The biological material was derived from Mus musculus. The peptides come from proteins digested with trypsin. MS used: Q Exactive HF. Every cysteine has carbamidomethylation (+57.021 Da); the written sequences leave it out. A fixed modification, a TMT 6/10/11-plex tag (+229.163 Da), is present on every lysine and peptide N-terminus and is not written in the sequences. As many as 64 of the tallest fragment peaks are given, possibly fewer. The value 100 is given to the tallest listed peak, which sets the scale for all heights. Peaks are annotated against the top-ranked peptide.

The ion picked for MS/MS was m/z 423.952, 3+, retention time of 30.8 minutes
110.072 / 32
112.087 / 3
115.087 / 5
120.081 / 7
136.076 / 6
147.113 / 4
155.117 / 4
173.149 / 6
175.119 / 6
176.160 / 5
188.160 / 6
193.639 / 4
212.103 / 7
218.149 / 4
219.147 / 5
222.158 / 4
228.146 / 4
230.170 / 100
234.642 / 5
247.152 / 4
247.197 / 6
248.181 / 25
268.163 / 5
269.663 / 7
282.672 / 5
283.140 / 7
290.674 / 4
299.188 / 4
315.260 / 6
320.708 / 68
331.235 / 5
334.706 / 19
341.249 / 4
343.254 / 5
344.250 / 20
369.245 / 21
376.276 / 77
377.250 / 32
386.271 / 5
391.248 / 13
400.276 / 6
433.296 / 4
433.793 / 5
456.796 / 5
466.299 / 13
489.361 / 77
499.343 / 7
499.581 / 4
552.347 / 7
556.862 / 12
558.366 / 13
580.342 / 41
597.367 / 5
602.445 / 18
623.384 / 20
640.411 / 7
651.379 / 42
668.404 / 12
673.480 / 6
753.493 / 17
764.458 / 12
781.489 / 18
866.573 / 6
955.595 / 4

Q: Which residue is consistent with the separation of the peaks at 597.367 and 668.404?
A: Between the peaks lies a gap of 71.037, matching alanine (A), for which the residue mass is 71.037.

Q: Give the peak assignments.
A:
m/z 376.28: y1 +K
m/z 489.36: y2 +L
m/z 602.45: y3 +I
m/z 673.48: y4 +A
m/z 386.27: b1 +R
m/z 193.64: b1²⁺
m/z 597.37: b3 +PN
m/z 299.19: b3²⁺
m/z 668.40: b4 +A
m/z 334.71: b4²⁺
m/z 781.49: b5 +I
m/z 391.25: b5²⁺
m/z 466.30: b2-NH3
m/z 580.34: b3-NH3
m/z 290.67: b3-NH3²⁺
m/z 651.38: b4-NH3
m/z 764.46: b5-NH3
m/z 640.41: a4
m/z 753.49: a5
m/z 212.10: internal-PN
m/z 283.14: internal-PNA
m/z 112.09: Imm-R-NH3
m/z 230.17: intact tag

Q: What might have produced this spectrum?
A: RPNAILK (0.99)

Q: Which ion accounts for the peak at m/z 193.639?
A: m/z 193.639 is assigned as b1²⁺, that is, the first residue (R), charge 2+.

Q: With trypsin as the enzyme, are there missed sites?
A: No missed sites.

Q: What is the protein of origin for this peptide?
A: MAP kinase-activated protein kinase 2 (Mapkapk2, P49138), residues 184 to 190.